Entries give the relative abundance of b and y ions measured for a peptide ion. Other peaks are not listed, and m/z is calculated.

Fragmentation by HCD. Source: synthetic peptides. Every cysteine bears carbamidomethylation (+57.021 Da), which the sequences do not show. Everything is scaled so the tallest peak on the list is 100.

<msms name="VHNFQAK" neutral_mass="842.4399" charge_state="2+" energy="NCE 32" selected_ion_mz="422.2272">
<MZ>147.113 218.150 237.135 372.693 493.277 607.320 744.379</MZ>
<height>34 8 46 100 8 42 11</height>
<assignment>"y1" "y2" "b2" "y6(2+)" "y4" "y5" "y6"</assignment>
</msms>

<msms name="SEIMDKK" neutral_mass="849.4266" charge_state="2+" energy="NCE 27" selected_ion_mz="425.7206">
<MZ>147.113 217.082 275.208 317.683 330.166 382.205 390.235 461.206 521.275 576.233 634.359 763.402</MZ>
<height>12 81 43 11 15 5 14 2 52 7 100 6</height>
<assignment>"y1" "b2" "y2" "y5(2+)" "b3" "y6(2+)" "y3" "b4" "y4" "b5" "y5" "y6"</assignment>
</msms>

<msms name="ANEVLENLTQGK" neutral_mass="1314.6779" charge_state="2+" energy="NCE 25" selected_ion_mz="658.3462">
<MZ>147.113 186.087 204.134 315.130 332.193 414.198 433.241 451.751 501.285 527.282 546.325 565.806 622.828 656.325 660.367 770.368 789.410 883.452 902.494 984.500 1001.563 1112.558 1130.605 1169.580</MZ>
<height>3 31 19 63 13 33 24 3 1 11 8 5 3 4 28 2 57 6 100 3 36 4 17 1</height>
<assignment>"y1" "b2" "y2" "b3" "y3" "b4" "y4" "y8(2+)" "y9(2+)" "b5" "y5" "y10(2+)" "y11(2+)" "b6" "y6" "b7" "y7" "b8" "y8" "b9" "y9" "b10" "y10" "b11"</assignment>
</msms>

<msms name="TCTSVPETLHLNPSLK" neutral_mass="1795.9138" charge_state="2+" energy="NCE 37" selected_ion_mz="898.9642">
<MZ>147.113 260.197 262.086 347.229 363.133 444.282 450.165 558.325 576.325 624.851 671.409 808.468 921.552 1022.599 1248.695 1434.795</MZ>
<height>15 7 100 8 13 33 8 27 3 5 19 22 5 3 48 4</height>
<assignment>"y1" "y2" "b2" "y3" "b3" "y4" "b4" "y5" "y10(2+)" "y11(2+)" "y6" "y7" "y8" "y9" "y11" "y13"</assignment>
</msms>

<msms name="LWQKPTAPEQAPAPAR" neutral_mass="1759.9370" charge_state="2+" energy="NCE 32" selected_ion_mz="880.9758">
<MZ>175.119 300.171 343.209 414.246 428.229 468.749 504.267 511.299 582.336 603.317 653.377 667.365 710.394 731.394 824.434 825.462 839.437 936.490 1007.527 1108.575 1205.627 1333.722 1461.781</MZ>
<height>2 21 2 1 8 1 1 6 3 3 1 8 4 1 1 2 1 21 5 6 100 9 3</height>
<assignment>"y1" "b2" "y3" "y4" "b3" "y9(2+)" "y10(2+)" "y5" "y6" "y12(2+)" "b5" "y13(2+)" "y7" "y14(2+)" "y15(2+)" "b7" "y8" "y9" "y10" "y11" "y12" "y13" "y14"</assignment>
</msms>

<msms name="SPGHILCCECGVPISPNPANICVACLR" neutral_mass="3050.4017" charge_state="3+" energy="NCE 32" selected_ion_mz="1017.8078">
<MZ>175.119 185.092 492.257 519.271 587.297 605.341 618.339 636.252 685.786 692.845 736.361 778.370 891.454 925.402 1005.497 1173.587 1271.497 1287.630 1370.565 1384.682 1471.714 1681.851</MZ>
<height>45 12 15 18 78 24 17 32 15 18 15 74 16 16 66 100 18 16 56 84 45 20</height>
<assignment>"y1" "b2" "b5" "y4" "y10(2+)" "b6" "y5" "b11(2+)" "b12(2+)" "y12(2+)" "y13(2+)" "y6" "y7" "b8" "y8" "y10" "b11" "y11" "b12" "y12" "y13" "y15"</assignment>
</msms>

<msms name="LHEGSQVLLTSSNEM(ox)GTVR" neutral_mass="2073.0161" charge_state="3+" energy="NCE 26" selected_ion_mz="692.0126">
<MZ>175.119 251.150 274.187 326.656 375.235 376.190 380.193 411.692 432.257 432.732 455.208 489.274 498.724 539.798 549.248 579.292 605.790 626.830 652.305 662.332 708.334 748.373 751.373 822.377 864.457 909.409 977.541 996.441 1078.589 1097.489 1210.573</MZ>
<height>13 14 8 6 2 30 3 6 17 54 9 25 12 27 21 22 9 2 28 6 19 6 100 33 94 49 40 60 8 65 24</height>
<assignment>"y1" "b2" "y2" "b6(2+)" "y3" "b7(2+)" "b3" "y7(2+)" "y4" "b8(2+)" "y8(2+)" "b9(2+)" "y9(2+)" "b10(2+)" "y10(2+)" "y5" "y11(2+)" "b12(2+)" "b6" "y12(2+)" "y6" "b14(2+)" "b7" "y7" "b8" "y8" "b9" "y9" "b10" "y10" "y11"</assignment>
</msms>

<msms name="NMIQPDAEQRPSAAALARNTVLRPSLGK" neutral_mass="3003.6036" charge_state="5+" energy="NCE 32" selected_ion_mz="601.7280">
<MZ>147.113 159.113 204.134 246.091 359.175 487.233 522.986 584.286 608.027 660.060 702.747 712.938 745.761 769.440 807.782 819.494 835.443 840.133 911.536</MZ>
<height>11 5 5 55 35 2 2 7 5 10 27 3 20 47 48 3 4 100 9</height>
<assignment>"y1" "y3(2+)" "y2" "b2" "b3" "b4" "y15(3+)" "b5" "y18(3+)" "y19(3+)" "y20(3+)" "y13(2+)" "y21(3+)" "y22(3+)" "y23(3+)" "y16(2+)" "b23(3+)" "y24(3+)" "y18(2+)"</assignment>
</msms>

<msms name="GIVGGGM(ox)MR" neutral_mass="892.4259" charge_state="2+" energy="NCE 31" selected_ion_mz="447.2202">
<MZ>171.113 175.119 255.612 270.181 284.123 312.633 327.203 362.167 453.195 510.216 567.238 624.259 723.328</MZ>
<height>38 5 1 5 2 1 1 5 2 5 25 100 33</height>
<assignment>"b2" "y1" "y4(2+)" "b3" "y5(2+)" "y6(2+)" "b4" "y7(2+)" "y3" "y4" "y5" "y6" "y7"</assignment>
</msms>

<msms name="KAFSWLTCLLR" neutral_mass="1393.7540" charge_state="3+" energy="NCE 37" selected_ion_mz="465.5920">
<MZ>175.119 200.139 281.163 288.203 310.663 331.686 347.208 401.287 434.240 561.318 620.319 662.365 733.403 775.449</MZ>
<height>42 6 4 29 2 2 11 42 8 74 32 100 6 11</height>
<assignment>"y1" "b2" "y4(2+)" "y2" "b5(2+)" "y5(2+)" "b3" "y3" "b4" "y4" "b5" "y5" "b6" "y6"</assignment>
</msms>